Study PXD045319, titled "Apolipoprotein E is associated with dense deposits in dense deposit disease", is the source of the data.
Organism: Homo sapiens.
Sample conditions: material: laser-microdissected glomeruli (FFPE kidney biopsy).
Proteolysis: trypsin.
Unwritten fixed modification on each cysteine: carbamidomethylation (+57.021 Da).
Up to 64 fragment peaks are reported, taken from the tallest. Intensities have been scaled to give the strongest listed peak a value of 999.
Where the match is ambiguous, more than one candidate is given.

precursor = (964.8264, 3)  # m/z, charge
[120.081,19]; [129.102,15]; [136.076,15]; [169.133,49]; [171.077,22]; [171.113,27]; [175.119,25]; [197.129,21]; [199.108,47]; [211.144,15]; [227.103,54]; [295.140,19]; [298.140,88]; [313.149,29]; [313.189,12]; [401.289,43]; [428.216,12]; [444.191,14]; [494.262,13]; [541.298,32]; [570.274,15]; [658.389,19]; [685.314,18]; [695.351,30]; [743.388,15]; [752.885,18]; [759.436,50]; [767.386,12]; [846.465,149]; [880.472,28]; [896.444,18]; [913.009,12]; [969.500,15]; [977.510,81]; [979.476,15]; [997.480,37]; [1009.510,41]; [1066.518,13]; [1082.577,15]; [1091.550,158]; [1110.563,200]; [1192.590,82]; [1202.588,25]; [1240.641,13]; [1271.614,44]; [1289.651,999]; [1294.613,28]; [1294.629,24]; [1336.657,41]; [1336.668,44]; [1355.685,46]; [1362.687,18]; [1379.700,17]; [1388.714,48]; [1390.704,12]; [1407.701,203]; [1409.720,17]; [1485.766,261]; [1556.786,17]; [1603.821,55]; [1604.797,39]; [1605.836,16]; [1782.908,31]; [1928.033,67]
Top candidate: IPSKDPLEETPEAPVPTNMSTAADLLR (99%)
Modifications: none
Precursor error: -0.4 ppm
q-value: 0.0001
Protein: Tensin-2 (TNS2, Q63HR2)
Residues: 1245-1271
Order taken from the database: I1-P2, S3-D5, P6-E8, P11-E12, A22-D24
Matched peaks: 1289.65 [y12] | 1485.77 [y14] | 1407.70 [b13] | 1110.56 [b10] | 1091.55 [y10] | 846.47 [y8] | 298.14 [internal PEA] | 1192.59 [y11] | 977.51 [y9] | 1603.82 [b15] | 227.10 [internal PE] | 759.44 [y7] | 169.13 [internal PV-CO] | 1388.71 [y13] | 199.11 [internal TP] | 1336.67 [b12] | 401.29 [y3] | 1009.51 [b9] | 541.30 [b5] | 1782.91 [y17] | 695.35 [b13-H2O++] | 313.15 [internal PTN] | 880.47 [b8] | 171.11 [internal TP-CO] | 175.12 [y1] | 1294.63 [b25-NH3++] | 197.13 [internal PV] | 295.14 [internal PTN-H2O] | 658.39 [y6] | 752.89 [b14++] | 1379.70 [a13] | 1556.79 [y15] | 570.27 [internal PLEET] | 211.14 [b2] | 743.39 [y14++] | 1082.58 [a10] | 444.19 [internal PTNM] | 494.26 [internal PEAPV] | 428.22 [internal PSKD] | 313.19 [internal PSK]